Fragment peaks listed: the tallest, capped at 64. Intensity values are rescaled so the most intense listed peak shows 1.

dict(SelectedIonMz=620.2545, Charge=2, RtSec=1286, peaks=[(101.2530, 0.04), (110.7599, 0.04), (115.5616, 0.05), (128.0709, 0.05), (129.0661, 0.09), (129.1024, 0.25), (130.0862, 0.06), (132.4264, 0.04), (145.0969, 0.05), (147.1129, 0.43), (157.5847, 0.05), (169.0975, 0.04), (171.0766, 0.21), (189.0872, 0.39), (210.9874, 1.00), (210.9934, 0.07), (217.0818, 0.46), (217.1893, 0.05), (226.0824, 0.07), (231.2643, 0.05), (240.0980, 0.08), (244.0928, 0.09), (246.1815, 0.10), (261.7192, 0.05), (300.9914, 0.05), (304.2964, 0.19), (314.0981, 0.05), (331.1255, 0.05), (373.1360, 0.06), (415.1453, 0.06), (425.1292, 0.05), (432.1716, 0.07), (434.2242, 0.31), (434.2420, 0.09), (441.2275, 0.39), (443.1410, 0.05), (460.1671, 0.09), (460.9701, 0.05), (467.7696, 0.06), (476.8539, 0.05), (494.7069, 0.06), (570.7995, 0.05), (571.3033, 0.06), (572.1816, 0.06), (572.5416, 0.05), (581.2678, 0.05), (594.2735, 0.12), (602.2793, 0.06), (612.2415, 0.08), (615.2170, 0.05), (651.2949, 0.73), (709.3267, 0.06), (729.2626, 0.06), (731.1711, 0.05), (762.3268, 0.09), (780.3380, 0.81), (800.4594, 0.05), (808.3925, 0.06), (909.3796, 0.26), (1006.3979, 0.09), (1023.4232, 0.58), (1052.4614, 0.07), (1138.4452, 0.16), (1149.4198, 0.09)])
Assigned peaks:
780.3380,y7
651.2949,y6
1023.4232,y9
217.0818,b2
147.1129,y1
189.0872,a2
909.3796,y8
129.1024,y1-H2O
1138.4452,y10
594.2735,y5
246.1815,y2
460.1671,b4
762.3268,y7-H2O
434.2420,y4
244.0928,internal NE
1006.3979,y9-NH3
226.0824,internal NE-H2O
432.1716,a4
130.0862,y1-NH3
373.1360,internal NEE
572.1816,b5-NH3
443.1410,b4-NH3
331.1255,b3
314.0981,b3-NH3
Hits:
* TDNEEGC[+57.0215]GMVK (99%)
Calculated mass: 1238.4907 Da; Intensity explained: 56%; Backbone bonds with an ion: 9 of 10; From protein: Cysteine/serine-rich nuclear protein 2 (CSRNP2, Q9H175); Protein positions: 512-522; Species: Homo sapiens; Neutral mass: 1238.494 Da; Stretches of unproven order: G8-M9

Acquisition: The sample was sourced from Homo sapiens. Recorded for this sample: strain: U2OS; material: cells; method: Q Exactive HF; fraction: F0. Digestion: trypsin. How were the ions fragmented? By HCD.